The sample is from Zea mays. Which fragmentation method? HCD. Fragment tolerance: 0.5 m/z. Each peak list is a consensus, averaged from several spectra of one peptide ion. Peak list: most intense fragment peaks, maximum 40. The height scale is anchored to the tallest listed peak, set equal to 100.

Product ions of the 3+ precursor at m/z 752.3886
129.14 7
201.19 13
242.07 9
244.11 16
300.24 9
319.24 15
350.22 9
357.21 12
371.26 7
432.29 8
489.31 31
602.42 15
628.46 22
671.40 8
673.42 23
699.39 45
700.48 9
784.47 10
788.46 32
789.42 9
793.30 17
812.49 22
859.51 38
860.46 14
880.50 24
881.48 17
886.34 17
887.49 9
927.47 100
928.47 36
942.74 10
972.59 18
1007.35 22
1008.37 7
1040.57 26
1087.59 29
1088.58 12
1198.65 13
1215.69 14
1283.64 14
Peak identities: 927.47 (b9), 699.39 (b7), 859.51 (y9), 928.47 (b9 13C), 788.46 (y8), 489.31 (y5), 1087.59 (y11), 1040.57 (b10), 673.42 (y7), 812.49 (b8), 628.46 (b6), 972.59 (y10), 244.11 (b2), 319.24 (y3), 602.42 (y6), 1283.64 (b12), 1215.69 (y12), 860.46 (y9 13C), 1198.65 (y12-NH3), 1088.58 (y11 13C), 784.47 (a8), 700.48 (b7 13C), 789.42 (y8 13C), 350.22 (b7++), 671.40 (a7), 432.29 (y4)
Peptide: RSPESAALDIQDLADALGLGDK (very high)
Elemental formula: C95H159N27O36
Calculated mass: 2254.1441 Da
Cleavages seen: 15 of 21
Stretches of unproven order: R1-S2, P3-A6, G20-K22